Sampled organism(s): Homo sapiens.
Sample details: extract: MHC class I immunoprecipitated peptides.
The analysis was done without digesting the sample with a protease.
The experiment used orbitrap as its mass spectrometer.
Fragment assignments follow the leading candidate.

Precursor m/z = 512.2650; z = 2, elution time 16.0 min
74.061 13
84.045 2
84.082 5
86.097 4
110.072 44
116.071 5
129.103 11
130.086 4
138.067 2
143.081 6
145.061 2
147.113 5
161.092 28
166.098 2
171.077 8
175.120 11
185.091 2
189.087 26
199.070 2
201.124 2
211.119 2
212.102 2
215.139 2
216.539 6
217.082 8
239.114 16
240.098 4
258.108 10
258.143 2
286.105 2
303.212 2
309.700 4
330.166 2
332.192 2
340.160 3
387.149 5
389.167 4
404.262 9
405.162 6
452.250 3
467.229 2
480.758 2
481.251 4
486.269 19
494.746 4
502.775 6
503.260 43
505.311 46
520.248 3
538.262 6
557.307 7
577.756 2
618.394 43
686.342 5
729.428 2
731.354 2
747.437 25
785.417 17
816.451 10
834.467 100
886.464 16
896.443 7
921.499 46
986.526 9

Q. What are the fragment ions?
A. 147.113: y1 +K, 332.192: y3 +GQ, 486.269: y5 +PG, 557.307: y6 +A, 686.342: y7 +E, 785.417: y8 +V, 886.464: y9 +T, 239.114: b2 +HT, 467.229: b4 +VE, 538.262: b5 +A, 129.103: y1-H2O, 130.086: y1-NH3, 258.143: y2-NH3, 520.248: b5-H2O, 731.354: b8-H2O, 211.119: a2, 503.260: precursor-H2O++, 212.102: int PGG, 330.166: int TVE, 340.160: int PGGQ, 74.061: immonium T, 84.045: immonium E-H2O, 84.082: immonium K-NH3, 110.072: immonium H

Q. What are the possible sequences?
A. HTVEAPGGQK [99%]